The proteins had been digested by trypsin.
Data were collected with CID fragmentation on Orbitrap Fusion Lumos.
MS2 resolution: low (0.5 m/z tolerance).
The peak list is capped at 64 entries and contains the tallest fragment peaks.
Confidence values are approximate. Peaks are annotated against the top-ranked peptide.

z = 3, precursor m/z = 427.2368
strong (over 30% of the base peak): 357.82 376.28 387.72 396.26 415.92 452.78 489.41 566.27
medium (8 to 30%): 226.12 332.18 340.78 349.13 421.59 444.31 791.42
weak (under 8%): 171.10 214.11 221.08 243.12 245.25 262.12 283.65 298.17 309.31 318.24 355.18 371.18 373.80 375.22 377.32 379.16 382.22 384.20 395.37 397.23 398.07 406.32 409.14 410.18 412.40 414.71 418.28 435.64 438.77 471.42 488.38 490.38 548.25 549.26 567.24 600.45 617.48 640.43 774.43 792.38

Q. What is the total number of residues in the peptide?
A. It contains 9 residues.

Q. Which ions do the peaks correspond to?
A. y1 +K[TMT6plex] 376.28, y2 +L 489.41, y2++ 245.25, y3 +Q 617.48, y3++ 309.31, y4++ +P 357.82, b5 566.27, b6++ +P 332.18, b7 +Q 791.42, b7++ 396.26, b8++ +L 452.78, b5-NH3 549.26, precursor-H2O+++ 421.59, y1 M+1 377.32, y2 M+1 490.38, b5 M+1 567.24, b7 M+1 792.38

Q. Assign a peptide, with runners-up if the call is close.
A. HEANNPQLK[TMT6plex] [99%]